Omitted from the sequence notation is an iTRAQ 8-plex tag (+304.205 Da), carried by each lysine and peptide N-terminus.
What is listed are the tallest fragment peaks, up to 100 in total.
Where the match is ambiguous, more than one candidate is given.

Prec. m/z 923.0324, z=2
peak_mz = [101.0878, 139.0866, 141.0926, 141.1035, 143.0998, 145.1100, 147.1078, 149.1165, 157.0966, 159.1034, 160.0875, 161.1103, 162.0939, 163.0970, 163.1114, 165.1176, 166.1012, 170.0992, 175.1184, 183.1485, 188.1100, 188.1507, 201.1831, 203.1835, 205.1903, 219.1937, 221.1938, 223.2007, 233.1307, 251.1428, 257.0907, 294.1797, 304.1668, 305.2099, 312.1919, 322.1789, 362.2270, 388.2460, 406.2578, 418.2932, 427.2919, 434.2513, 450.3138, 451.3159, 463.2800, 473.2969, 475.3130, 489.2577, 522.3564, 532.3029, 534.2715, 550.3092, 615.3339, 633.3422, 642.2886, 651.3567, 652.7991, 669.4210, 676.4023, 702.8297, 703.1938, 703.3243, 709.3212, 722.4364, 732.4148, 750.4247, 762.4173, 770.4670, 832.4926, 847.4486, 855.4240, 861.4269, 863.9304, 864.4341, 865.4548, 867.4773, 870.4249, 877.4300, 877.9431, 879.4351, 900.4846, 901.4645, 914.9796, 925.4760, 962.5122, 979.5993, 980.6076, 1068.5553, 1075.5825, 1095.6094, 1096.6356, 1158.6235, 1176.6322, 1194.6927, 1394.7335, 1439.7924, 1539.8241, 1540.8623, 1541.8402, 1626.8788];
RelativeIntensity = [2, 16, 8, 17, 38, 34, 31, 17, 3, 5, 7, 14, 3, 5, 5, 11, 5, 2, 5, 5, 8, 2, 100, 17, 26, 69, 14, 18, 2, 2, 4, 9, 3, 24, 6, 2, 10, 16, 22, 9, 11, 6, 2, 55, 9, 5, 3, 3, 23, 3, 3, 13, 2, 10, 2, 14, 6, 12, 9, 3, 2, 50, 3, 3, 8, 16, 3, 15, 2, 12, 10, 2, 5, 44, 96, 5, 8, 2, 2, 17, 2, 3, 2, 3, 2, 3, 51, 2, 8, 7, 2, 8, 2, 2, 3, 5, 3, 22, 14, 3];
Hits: {"TGSTVDPITFAK": "secure, 99%"}
Mods: only the fixed ones; Elemental formula: C69[13C]14H137N19[15N]2O25; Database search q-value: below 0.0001; Taxon: Acanthochromis polyacanthus; Observed mass: 1844.050 Da
Peak labels:
  294.1797 int PIT-H2O
  305.2099 cleaved tag
  312.1919 int PIT
  406.2578 b1
  451.3159 y1
  463.2800 b2
  522.3564 y2
  532.3029 b3-H2O
  550.3092 b3
  633.3422 b4-H2O
  651.3567 b4
  669.4210 y3
  732.4148 b5-H2O
  750.4247 b5
  770.4670 y4
  847.4486 b6-H2O
  865.4548 b6
  962.5122 b7
  980.6076 y6
  1075.5825 b8
  1158.6235 b9-H2O
  1176.6322 b9
  1194.6927 y8
  1394.7335 b11
  1439.7924 y11

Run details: Origin (species): Acanthochromis polyacanthus. Conditions of this sample: material: whole brain; time: juvenile, 5 weeks old; extract: protein, tryptic peptides, SCX fractionated; mixed channels: control and elevated CO2 (short-term, long-term, inter-generational) for sensitive and tolerant parental phenotypes. The protein sample was treated with trypsin for digestion. MS used: Q Exactive HF.